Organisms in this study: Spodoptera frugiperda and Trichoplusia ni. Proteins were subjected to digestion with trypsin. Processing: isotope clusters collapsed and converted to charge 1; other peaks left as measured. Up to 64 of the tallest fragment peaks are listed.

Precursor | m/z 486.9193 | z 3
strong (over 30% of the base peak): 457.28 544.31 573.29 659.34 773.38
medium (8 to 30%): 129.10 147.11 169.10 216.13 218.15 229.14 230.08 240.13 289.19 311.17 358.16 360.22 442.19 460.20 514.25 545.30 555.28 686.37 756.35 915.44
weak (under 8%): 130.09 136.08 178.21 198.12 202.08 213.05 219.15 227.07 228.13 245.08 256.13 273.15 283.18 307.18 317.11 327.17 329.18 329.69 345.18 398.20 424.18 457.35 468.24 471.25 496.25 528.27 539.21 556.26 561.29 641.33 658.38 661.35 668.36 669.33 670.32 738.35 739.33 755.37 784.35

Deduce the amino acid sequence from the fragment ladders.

The precursor ion (m/z 486.9193, charge 3+) has a neutral mass of 1457.736 Da.

y ladder as read from the C-terminus, with water plus a proton (19.018) as the base:
y1 147.11: +128.09 = K
y2 218.15: +71.04 = A
y3 289.19: +71.04 = A
y4 360.22: +71.03 = A
y5 457.28: +97.06 = P
y6 544.31: +87.03 = S
y7 659.34: +115.03 = D
y8 773.38: +114.04 = N
Step from the final y ion to the whole peptide (MH+): 685.36 = an unassigned stretch

The b ions, taken from the N-terminus, build up from a proton (1.007):
b2 216.13: +215.12 = tentatively K + S, order unknown
b3 345.18: +129.05 = E
b4 460.20: +115.02 = D
b5 573.29: +113.09 = L/I
b6 686.37: +113.08 = L/I
b8 915.44: +229.07 = tentatively D + N, order unknown

Combined: [gap 215.12]EDLLNDSPAAAK. These steps give only the mass of each gap. Mass does not tell L from I, so L stands for either.

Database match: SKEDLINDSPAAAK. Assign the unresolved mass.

215.12: SK, 215.127 by calculation
The peptide's calculated mass is 1457.736 Da.

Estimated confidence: 0.99
Labelled peaks: y1 147.11; y2 218.15; y3 289.19; y4 360.22; y5 457.28; y5(2+) 229.14; y6 544.31; y7 659.34; y8 773.38; b2 216.13; b3 345.18; b4 460.20; b5 573.29; b6 686.37; b8 915.44; y1-H2O 129.10; y1-NH3 130.09; y8-H2O 755.37; y8-NH3 756.35; b2-H2O 198.12; b3-H2O 327.17; b4-H2O 442.19; b5-H2O 555.28; b5-NH3 556.26; b6-H2O 668.36; a6 658.38; internal PA 169.10; internal ND-CO 202.08; internal ED-H2O 227.07; internal IN 228.13; internal ND 230.08; internal PAA 240.13; internal ED 245.08; internal SPA 256.13; internal PAAA 311.17; internal NDS 317.11; internal EDL 358.16; internal EDLI 471.25; y2 iso1 219.15